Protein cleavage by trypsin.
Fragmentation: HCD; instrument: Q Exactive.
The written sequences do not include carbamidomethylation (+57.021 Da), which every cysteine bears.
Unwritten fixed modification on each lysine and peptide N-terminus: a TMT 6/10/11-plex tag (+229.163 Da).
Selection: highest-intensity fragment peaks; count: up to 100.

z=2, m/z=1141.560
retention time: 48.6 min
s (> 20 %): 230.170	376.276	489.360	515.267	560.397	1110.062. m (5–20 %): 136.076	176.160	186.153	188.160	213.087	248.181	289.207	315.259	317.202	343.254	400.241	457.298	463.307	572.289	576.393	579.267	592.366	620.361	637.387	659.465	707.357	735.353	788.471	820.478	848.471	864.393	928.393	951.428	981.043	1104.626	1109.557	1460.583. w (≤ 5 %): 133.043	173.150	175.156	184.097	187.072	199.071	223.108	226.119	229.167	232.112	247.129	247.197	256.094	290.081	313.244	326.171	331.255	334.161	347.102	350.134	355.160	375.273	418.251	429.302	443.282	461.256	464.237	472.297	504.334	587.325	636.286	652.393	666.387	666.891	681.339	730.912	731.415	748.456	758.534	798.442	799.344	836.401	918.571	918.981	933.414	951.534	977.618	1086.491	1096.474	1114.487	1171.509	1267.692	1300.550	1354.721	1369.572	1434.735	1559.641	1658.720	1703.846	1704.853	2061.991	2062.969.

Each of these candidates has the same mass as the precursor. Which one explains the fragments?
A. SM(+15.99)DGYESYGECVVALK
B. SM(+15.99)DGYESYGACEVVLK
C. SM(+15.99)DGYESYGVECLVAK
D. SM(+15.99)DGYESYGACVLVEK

Answer: A

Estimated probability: 0.99
Peak annotations: 133.043 [immonium C(cam)] | 136.076 [immonium Y] | 230.170 [tag ion] | 289.207 [a1+] | 317.202 [b1+] | 347.102 [internal-GEC] | 350.134 [internal-GYE] | 376.276 [y1+] | 400.241 [b2-CH4SO+] | 464.237 [b2+] | 489.360 [y2+] | 515.267 [b3-CH4SO+] | 560.397 [y3+] | 572.289 [b4-CH4SO+] | 579.267 [b3+] | 636.286 [b4+] | 659.465 [y4+] | 735.353 [b5-CH4SO+] | 758.534 [y5+] | 799.344 [b5+] | 864.393 [b6-CH4SO+] | 918.571 [y6+] | 928.393 [b6+] | 951.428 [b7-CH4SO+] | 1104.626 [y8+] | 1109.557 [precursor-CH4SO++] | 1110.062 [precursor-CH4SO++ isotope] | 1114.487 [b8-CH4SO+] | 1171.509 [b9-CH4SO+] | 1267.692 [y9+] | 1300.550 [b10-CH4SO+] | 1354.721 [y10+] | 1460.583 [b11-CH4SO+] | 1658.720 [b13-CH4SO+] | 1703.846 [y13+] | 1704.853 [y13+ isotope]